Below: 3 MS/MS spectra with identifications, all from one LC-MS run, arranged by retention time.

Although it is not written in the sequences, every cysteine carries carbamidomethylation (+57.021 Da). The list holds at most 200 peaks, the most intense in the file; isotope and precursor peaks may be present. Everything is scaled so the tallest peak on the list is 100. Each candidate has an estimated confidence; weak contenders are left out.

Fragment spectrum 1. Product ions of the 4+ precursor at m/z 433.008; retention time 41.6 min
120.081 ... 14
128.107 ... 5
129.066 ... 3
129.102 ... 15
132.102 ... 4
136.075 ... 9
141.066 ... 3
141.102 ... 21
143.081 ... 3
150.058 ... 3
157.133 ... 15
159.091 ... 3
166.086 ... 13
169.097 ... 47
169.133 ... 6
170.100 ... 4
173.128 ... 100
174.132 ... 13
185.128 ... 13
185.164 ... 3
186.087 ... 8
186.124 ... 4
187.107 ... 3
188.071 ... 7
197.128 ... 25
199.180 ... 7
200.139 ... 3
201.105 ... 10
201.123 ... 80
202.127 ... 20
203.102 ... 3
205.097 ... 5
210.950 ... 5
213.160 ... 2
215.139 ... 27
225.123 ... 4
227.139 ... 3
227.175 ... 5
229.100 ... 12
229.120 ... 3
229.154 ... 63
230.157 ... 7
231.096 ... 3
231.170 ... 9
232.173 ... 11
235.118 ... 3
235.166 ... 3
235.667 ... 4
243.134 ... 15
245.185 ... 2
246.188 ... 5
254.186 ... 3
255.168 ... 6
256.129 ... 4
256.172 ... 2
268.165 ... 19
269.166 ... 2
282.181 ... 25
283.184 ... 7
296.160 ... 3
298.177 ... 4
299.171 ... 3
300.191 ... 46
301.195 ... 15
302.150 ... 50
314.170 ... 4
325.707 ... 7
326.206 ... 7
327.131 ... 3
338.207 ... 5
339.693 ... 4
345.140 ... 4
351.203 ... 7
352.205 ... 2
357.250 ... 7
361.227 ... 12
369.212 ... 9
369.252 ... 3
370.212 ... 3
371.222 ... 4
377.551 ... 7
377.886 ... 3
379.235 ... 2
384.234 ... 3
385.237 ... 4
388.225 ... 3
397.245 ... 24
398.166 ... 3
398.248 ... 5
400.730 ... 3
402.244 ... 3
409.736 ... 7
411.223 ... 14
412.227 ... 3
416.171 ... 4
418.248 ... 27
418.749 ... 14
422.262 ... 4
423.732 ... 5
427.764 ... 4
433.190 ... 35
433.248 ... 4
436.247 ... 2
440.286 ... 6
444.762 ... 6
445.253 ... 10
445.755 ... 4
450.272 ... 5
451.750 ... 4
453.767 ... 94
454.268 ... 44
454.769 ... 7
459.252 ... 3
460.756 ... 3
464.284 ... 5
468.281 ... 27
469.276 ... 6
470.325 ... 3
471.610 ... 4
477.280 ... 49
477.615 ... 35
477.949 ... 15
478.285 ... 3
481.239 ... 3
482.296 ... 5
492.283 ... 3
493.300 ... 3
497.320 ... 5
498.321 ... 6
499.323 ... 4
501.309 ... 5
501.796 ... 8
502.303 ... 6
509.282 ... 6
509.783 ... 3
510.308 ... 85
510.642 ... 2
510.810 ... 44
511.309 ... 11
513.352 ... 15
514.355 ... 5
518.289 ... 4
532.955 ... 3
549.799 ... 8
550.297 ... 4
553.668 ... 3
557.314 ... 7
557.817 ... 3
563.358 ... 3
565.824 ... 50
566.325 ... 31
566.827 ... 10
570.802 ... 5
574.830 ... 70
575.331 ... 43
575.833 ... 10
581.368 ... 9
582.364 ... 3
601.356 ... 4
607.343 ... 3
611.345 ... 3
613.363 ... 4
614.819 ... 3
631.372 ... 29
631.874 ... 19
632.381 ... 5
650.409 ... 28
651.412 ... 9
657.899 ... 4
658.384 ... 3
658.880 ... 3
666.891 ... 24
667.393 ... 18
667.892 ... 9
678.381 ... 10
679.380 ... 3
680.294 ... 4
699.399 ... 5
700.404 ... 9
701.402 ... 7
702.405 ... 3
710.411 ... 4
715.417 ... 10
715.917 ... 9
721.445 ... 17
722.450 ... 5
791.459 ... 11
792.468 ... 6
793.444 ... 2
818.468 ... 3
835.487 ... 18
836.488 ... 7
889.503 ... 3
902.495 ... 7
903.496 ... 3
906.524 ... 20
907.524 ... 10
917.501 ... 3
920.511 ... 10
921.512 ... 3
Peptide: SIVPALEIANAHRKPL
Posterior probability: 99%
PTMs: none
Theoretical neutral mass: 1728.0046 Da
Protein: 60 kDa heat shock protein, mitochondrial (HSPD1, P10809)
Location: 256-271
Observed mass: 1728.003 Da
What each peak is:
y1	132.102
y2	229.154
y3	357.250
y4	513.352
y5	650.409
y5²⁺	325.707
y6	721.445
y6²⁺	361.227
y7	835.487
y7²⁺	418.248
y8	906.524
y8²⁺	453.767
y9²⁺	510.308
y10²⁺	574.830
y11²⁺	631.372
y12²⁺	666.891
y13²⁺	715.417
y13³⁺	477.280
b2	201.123
b3	300.191
b4	397.245
b5	468.281
b6	581.368
b7	710.411
y7-NH3	818.468
y7-NH3²⁺	409.736
y8-NH3	889.503
y8-NH3²⁺	445.253
y9-NH3²⁺	501.796
y10-H2O²⁺	565.824
b3-H2O	282.181
b4-H2O	379.235
b5-H2O	450.272
b6-H2O	563.358
b13-NH3²⁺	678.381
a2	173.128
a4	369.252
a5	440.286
int(PA-CO)	141.102
int(AL-CO)	157.133
int(PA)	169.097
int(VP-CO)	169.133
int(AL)	185.128
int(IV-CO)	185.164
int(AN)	186.087
int(VP)	197.128
int(IV)	213.160
int(LE-CO)	215.139
int(LE-H2O)	225.123
int(LE)	243.134
int(VPA)	268.165
int(ALE-H2O)	296.160
int(IAN)	299.171
int(ALE)	314.170
int(PALE)	411.223
int(HRK)	422.262
int(AHRK)	493.300
int(PA) iso1	170.100
a2 iso1	174.132
b2 iso1	202.127
y2 iso1	230.157
int(VPA) iso1	269.166
b3-H2O iso1	283.184
b3 iso1	301.195
b4 iso1	398.248
int(PALE) iso1	412.227
y7²⁺ iso1	418.749
y8-NH3²⁺ iso1	445.755
y8²⁺ iso1	454.268
y8²⁺ iso2	454.769
y13³⁺ iso1	477.615
y13³⁺ iso2	477.949
y13³⁺ iso3	478.285
y9²⁺ iso1	510.810
y9²⁺ iso2	511.309
y4 iso1	514.355
y10-H2O²⁺ iso1	566.325
y10-H2O²⁺ iso2	566.827
y10²⁺ iso1	575.331
y10²⁺ iso2	575.833
y11²⁺ iso1	631.874
y11²⁺ iso2	632.381
y5 iso1	651.412
y12²⁺ iso1	667.393
y12²⁺ iso2	667.892
y13²⁺ iso1	715.917
y6 iso1	722.450
y7 iso1	836.488
y8 iso1	907.524

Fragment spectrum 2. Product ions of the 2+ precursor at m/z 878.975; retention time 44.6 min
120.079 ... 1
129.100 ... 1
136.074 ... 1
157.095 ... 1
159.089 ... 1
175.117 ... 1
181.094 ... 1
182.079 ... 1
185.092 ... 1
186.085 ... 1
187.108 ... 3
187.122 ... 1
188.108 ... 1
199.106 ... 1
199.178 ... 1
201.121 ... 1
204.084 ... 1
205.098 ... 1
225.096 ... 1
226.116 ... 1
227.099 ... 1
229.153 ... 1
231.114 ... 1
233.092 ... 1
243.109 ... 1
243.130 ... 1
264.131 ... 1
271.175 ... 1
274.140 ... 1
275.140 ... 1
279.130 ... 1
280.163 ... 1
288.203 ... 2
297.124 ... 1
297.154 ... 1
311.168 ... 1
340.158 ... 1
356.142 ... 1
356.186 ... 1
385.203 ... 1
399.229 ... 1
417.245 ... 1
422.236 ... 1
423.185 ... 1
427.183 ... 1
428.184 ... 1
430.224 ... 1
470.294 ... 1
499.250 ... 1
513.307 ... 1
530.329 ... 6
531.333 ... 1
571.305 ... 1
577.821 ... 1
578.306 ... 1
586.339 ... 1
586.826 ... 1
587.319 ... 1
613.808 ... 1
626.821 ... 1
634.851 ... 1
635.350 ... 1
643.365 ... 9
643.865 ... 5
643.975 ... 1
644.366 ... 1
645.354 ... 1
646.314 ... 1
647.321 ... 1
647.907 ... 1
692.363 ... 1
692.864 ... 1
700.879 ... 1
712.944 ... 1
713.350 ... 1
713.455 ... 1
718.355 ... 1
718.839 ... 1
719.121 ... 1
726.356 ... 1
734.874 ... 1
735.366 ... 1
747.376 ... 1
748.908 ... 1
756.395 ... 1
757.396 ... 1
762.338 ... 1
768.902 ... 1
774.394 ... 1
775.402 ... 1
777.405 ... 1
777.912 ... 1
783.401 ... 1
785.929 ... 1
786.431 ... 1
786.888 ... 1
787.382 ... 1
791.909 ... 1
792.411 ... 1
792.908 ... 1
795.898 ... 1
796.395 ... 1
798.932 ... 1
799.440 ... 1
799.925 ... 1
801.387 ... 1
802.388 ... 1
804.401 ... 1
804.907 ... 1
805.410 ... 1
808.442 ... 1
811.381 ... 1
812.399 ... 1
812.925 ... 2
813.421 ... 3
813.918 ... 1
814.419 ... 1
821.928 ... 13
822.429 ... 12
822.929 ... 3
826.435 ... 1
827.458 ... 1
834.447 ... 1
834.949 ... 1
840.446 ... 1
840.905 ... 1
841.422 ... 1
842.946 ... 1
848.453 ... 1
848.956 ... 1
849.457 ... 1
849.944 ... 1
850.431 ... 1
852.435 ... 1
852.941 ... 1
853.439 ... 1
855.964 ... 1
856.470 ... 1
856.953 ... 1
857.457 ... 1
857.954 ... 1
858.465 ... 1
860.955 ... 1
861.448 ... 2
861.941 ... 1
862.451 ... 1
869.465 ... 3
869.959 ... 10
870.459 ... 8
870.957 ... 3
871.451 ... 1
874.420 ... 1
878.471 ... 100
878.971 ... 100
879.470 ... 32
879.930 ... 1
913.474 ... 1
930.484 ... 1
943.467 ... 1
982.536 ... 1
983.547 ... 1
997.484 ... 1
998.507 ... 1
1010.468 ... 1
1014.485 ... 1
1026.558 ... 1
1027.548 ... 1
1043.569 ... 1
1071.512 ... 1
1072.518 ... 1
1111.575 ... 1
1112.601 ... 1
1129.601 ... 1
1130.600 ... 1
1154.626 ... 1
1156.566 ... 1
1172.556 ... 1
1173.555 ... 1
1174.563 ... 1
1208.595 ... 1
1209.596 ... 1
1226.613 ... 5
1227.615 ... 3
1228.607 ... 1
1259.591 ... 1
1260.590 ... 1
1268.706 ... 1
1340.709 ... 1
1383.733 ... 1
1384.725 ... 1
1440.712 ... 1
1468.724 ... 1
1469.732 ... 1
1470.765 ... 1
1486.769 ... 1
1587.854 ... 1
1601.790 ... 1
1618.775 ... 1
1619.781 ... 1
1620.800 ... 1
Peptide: ANGLDNKLREDLERL via the M+1 peak
Posterior probability: 99%
PTMs: none
Theoretical neutral mass: 1754.9275 Da
Protein: Small ribosomal subunit protein uS13 (RPS18, P62269)
Location: 100-114
Observed mass: 1755.935 Da (M+1 peak)
What each peak is:
y2	288.203
y3	417.245
y4	530.329
y5	645.354
y6	774.394
y7	930.484
y8	1043.569
y9²⁺	586.339
y10²⁺	643.365
y11²⁺	700.879
y13²⁺	785.929
y14²⁺	842.946
b2	186.085
b3	243.109
b4	356.186
b7	713.350
b8	826.435
b9	982.536
b10	1111.575
b11	1226.613
b11²⁺	613.808
b13	1468.724
b13²⁺	734.874
b14²⁺	812.925
y2-NH3	271.175
y3-H2O	399.229
y4-NH3	513.307
y6-H2O	756.395
y7-NH3	913.474
y8-NH3	1026.558
y9-NH3	1154.626
y9-NH3²⁺	577.821
y10-NH3	1268.706
y10-NH3²⁺	634.851
y11-NH3	1383.733
y11-NH3²⁺	692.363
y12-NH3²⁺	748.908
y13-NH3²⁺	777.405
y14-NH3²⁺	834.447
b3-H2O	225.096
b8-H2O	808.442
b11-H2O	1208.595
b11-NH3	1209.596
b13-NH3²⁺	726.356
b14-NH3²⁺	804.401
prec-H2O²⁺	869.465
prec-NH3²⁺	869.959
prec²⁺	878.471
y4 iso1	531.333
y10-NH3²⁺ iso1	635.350
y10²⁺ iso1	643.865
y10²⁺ iso2	644.366
y11-NH3²⁺ iso1	692.864
y6-H2O iso1	757.396
y6 iso1	775.402
y13-NH3²⁺ iso1	777.912
y13²⁺ iso1	786.431
b14-NH3²⁺ iso1	804.907
b14-NH3²⁺ iso2	805.410
b14²⁺ iso1	813.421
b14²⁺ iso2	813.918
b14²⁺ iso3	814.419
y14-NH3²⁺ iso1	834.949
prec-NH3²⁺ iso1	870.459
prec-NH3²⁺ iso2	870.957
prec-NH3²⁺ iso3	871.451
prec²⁺ iso1	878.971
prec²⁺ iso2	879.470
b9 iso1	983.547
b11 iso1	1227.615
y11-NH3 iso1	1384.725
b13 iso1	1469.732

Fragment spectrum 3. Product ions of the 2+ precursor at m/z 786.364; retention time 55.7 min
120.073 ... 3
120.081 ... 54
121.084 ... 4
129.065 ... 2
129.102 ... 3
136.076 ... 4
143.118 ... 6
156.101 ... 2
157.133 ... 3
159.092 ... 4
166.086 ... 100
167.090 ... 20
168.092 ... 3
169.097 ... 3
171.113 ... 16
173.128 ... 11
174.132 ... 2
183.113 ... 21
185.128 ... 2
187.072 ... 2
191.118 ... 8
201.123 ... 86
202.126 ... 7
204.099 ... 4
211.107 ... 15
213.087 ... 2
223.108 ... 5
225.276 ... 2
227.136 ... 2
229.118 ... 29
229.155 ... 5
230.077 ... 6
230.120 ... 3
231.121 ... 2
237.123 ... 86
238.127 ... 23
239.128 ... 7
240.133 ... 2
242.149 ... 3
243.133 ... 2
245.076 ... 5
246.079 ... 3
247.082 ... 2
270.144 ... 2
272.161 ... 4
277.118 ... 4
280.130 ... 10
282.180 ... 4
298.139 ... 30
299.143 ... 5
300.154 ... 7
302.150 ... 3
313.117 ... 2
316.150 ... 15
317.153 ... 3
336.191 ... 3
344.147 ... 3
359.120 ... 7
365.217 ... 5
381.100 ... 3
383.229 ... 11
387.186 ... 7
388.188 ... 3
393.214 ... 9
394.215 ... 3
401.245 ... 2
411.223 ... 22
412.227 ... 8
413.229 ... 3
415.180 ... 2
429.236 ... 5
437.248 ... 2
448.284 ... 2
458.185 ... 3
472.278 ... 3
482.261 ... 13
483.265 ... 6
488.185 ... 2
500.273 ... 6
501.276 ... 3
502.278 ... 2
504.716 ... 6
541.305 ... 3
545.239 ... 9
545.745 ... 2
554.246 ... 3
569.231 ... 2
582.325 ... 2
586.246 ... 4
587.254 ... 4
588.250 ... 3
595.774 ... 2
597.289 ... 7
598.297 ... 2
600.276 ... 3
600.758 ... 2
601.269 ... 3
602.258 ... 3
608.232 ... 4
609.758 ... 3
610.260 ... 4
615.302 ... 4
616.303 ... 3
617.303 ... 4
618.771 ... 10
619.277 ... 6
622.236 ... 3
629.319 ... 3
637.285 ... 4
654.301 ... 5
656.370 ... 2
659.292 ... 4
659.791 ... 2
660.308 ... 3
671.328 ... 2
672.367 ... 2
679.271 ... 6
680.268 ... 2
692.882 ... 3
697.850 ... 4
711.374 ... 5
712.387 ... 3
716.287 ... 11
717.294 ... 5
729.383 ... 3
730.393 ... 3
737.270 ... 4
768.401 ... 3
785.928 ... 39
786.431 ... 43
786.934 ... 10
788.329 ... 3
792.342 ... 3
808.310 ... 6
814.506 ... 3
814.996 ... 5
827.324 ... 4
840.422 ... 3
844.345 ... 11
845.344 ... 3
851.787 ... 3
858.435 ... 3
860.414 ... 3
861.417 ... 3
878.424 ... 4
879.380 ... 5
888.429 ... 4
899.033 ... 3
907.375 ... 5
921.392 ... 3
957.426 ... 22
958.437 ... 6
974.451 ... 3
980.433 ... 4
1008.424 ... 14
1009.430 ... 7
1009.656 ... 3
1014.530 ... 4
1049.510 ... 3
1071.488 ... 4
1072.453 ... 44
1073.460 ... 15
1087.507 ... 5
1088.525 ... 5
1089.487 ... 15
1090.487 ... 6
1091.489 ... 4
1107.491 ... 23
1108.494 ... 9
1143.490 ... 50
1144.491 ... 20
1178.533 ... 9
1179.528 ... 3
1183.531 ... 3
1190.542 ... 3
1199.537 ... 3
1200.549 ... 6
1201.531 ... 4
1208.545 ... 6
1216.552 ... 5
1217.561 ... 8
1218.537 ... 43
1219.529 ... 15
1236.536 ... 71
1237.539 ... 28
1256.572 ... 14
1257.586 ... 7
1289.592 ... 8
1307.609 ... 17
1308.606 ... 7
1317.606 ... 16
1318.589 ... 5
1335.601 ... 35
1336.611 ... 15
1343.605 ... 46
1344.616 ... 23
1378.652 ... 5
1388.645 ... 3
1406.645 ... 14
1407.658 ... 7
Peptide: EVSLADLQNDEVAF + a sodium ion in place of a proton (+21.982 Da) (site open)
Posterior probability: 90%
Protein: Small ribosomal subunit protein eS1 (RPS3A, P61247)
Location: 68-81
Observed mass: 1570.713 Da
What each peak is:
y1	166.086
y2	237.123
y3	336.191
y6	716.287
y7	844.345
y8	957.426
y9	1072.453
y10	1143.490
y11	1256.572
y12	1343.605
b2	229.118
b3	316.150
b4	429.236
b5	500.273
b6	615.302
b10	1107.491
b11	1236.536
b12	1335.601
b13	1406.645
y7-NH3	827.324
b2-H2O	211.107
b3-H2O	298.139
b4-H2O	411.223
b5-H2O	482.261
b6-H2O	597.289
b10-H2O	1089.487
a2	201.123
a5	472.278
a11	1208.545
a12	1307.609
a13	1378.652
int(VA-CO)	143.118
int(LA-CO)	157.133
int(VA)	171.113
int(LA)	185.128
int(AD)	187.072
int(LQ)	242.149
int(SLA)	272.161
int(LAD)	300.154
int(ND[Cation:Na]E)	381.100
int(SLAD)	387.186
F immonium	120.081
F immonium iso1	121.084
y1 iso1	167.090
y1 iso2	168.092
a2 iso1	202.126
b2 iso1	230.120
y2 iso1	238.127
y2 iso2	239.128
y2 iso3	240.133
b3-H2O iso1	299.143
b3 iso1	317.153
int(SLAD) iso1	388.188
b4-H2O iso1	412.227
b4-H2O iso2	413.229
b5-H2O iso1	483.265
b5 iso1	501.276
b6-H2O iso1	598.297
b6 iso1	616.303
y6 iso1	717.294
y7 iso1	845.344
y8 iso1	958.437
y9 iso1	1073.460
b10-H2O iso1	1090.487
b10-H2O iso2	1091.489
b10 iso1	1108.494
y10 iso1	1144.491
b11 iso1	1237.539
y11 iso1	1257.586
a12 iso1	1308.606
b12 iso1	1336.611
y12 iso1	1344.616
b13 iso1	1407.658

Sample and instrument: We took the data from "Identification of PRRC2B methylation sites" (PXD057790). The sample derives from Homo sapiens. The study asks whether arginines in the RG-rich regions of the human RNA-binding protein PRRC2B are methylated. HA-tagged PRRC2B was immunoprecipitated from transfected HEK 293T cells, digested with chymotrypsin and analysed by LC-MS/MS to map methylated arginines. Conditions of this sample: strain: HEK 293T; extract: chymotrypsin digest. The protein sample was treated with chymotrypsin for digestion. Instrument and fragmentation method: Q Exactive, HCD.